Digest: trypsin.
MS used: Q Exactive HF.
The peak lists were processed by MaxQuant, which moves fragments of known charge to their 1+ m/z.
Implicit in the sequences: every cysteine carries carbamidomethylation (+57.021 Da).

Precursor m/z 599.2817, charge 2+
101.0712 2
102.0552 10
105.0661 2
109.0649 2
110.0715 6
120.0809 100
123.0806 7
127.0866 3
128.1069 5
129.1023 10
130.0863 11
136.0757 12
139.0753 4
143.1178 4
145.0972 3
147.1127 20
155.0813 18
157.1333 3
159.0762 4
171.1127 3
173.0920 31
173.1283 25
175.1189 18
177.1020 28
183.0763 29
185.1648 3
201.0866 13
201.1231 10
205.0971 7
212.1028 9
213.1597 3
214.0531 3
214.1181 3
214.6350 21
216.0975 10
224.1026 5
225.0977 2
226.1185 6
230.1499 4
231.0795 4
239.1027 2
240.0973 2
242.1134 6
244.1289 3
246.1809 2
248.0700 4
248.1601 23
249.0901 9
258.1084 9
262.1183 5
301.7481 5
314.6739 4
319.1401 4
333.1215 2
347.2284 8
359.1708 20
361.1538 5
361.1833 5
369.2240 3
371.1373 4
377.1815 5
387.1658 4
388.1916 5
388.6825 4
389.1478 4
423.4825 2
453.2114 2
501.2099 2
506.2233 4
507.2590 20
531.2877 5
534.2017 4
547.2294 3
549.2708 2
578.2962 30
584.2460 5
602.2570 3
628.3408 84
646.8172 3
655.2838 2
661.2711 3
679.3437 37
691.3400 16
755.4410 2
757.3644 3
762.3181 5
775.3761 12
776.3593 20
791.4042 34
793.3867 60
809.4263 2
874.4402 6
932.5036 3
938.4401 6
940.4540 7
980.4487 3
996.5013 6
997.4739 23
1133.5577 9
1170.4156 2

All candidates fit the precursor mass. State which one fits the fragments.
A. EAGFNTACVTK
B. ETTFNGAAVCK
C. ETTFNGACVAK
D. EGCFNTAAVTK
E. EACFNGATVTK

The answer is A. b and y ions that find a matching peak: 11 for A, 1 for B, 1 for C, 3 for D and 5 for E.

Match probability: 0.99
Fragment matches:
m/z 147.1127: y(1)
m/z 248.1601: y(2)
m/z 347.2284: y(3)
m/z 507.2590: y(4)
m/z 578.2962: y(5)
m/z 679.3437: y(6)
m/z 793.3867: y(7)
m/z 940.4540: y(8)
m/z 997.4739: y(9)
m/z 201.0866: b(2)
m/z 258.1084: b(3)
m/z 129.1023: y(1)-H2O
m/z 130.0863: y(1)-NH3
m/z 230.1499: y(2)-H2O
m/z 775.3761: y(7)-H2O
m/z 776.3593: y(7)-NH3
m/z 388.1916: y(7)-H2O^2+
m/z 388.6825: y(7)-NH3^2+
m/z 980.4487: y(9)-NH3
m/z 183.0763: b(2)-H2O
m/z 240.0973: b(3)-H2O
m/z 387.1658: b(4)-H2O
m/z 501.2099: b(5)-H2O
m/z 602.2570: b(6)-H2O
m/z 102.0552: a(1)
m/z 173.0920: a(2)
m/z 173.1283: int(VT-CO)
m/z 177.1020: int(GF-CO)
m/z 201.1231: int(VT)
m/z 205.0971: int(GF)
m/z 216.0975: int(NT)
m/z 262.1183: int(FN)
m/z 319.1401: int(GFN)
m/z 333.1215: int(TAC)
m/z 361.1538: int(CVT)
m/z 120.0809: immonium F